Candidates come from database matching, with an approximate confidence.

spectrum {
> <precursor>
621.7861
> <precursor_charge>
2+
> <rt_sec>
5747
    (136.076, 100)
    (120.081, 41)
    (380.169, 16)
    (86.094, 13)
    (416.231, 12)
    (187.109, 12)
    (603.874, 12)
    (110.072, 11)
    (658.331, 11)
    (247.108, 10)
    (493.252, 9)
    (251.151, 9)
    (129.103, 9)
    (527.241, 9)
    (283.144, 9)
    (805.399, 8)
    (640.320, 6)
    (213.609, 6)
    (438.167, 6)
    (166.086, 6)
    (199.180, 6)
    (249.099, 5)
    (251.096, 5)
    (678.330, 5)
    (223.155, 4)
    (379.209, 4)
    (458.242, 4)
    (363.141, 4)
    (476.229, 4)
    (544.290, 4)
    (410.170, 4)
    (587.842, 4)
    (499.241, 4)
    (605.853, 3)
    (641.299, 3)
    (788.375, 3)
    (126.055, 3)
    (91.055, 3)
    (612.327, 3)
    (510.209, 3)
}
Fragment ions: y1 +F = 166.09; y3 +HI = 416.23; y4 +Q = 544.29; y5 +N = 658.33; y6 +F = 805.40; b3 +[-17.0265]-QYY = 438.17; y5-NH3 = 641.30; y6-NH3 = 788.38; a2 = 247.11; a3 = 410.17; int. HI-CO = 223.16; int. HI = 251.15; int. QHI = 379.21; int. NQH = 380.17; int. NQHI = 493.25; int. FNQH = 527.24; imm L/I = 86.09; imm H = 110.07; imm F = 120.08; imm Y = 136.08
Rank 1: [-17.0265]-QYYFNQHIF
Estimated probability: 99%
Not ruled out: n/a
Modified residues: cyclisation to pyroglutamate on the N-terminus; Calculated mass: 1241.5506 Da; Error: +5.7 ppm; Explained intensity: 73%; Bond coverage: 5 of 8; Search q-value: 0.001; Measured neutral mass: 1241.558 Da; Order not shown by the fragments: Q1-Y3, H7-I8

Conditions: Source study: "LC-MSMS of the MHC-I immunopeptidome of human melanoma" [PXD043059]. The sample was sourced from Homo sapiens. Recorded for this sample: extract: MHC class I immunoprecipitated peptides. Digestion: none; peptides measured without protease treatment. What were the spectra measured on? orbitrap.